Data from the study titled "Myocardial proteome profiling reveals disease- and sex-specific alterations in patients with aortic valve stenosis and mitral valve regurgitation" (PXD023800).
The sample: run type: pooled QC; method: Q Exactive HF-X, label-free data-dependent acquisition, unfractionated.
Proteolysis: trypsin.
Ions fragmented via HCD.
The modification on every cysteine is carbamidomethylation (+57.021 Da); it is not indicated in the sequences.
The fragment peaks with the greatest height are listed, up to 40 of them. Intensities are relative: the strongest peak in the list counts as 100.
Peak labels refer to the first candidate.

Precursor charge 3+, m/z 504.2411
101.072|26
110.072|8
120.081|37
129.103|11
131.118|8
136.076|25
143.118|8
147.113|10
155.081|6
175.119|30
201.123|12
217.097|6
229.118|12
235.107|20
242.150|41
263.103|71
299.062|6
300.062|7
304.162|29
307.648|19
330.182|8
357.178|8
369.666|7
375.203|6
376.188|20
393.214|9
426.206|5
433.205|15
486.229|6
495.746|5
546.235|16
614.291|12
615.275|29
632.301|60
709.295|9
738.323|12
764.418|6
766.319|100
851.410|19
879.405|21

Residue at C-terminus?
R = arginine.

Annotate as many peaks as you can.
175.119 [y1 +R], 304.162 [y2 +E], 433.205 [y3 +E], 632.301 [y5 +QA], 546.235 [b4], 709.295 [b5 +Y], 766.319 [b6 +G], 879.405 [b7 +I], 486.229 [y4-H2O], 614.291 [y5-H2O], 615.275 [y5-NH3], 307.648 [y5-H2O++], 738.323 [a6], 851.410 [a7], 242.150 [int(IQ)], 101.072 [immonium Q], 136.076 [immonium Y]

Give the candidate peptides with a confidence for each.
MREEYGIQAEER, strong, 90%

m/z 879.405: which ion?
m/z 879.405 represents b7, namely the first 7 residues (MREEYGI), charge 1+.

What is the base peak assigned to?
m/z 766.319 corresponds to b6, i.e. the first 6 residues (MREEYG), charge 1+.

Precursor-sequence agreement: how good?
Computed m/z 504.2367, giving +8.8 ppm error.

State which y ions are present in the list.
y1, y2, y3 and y5.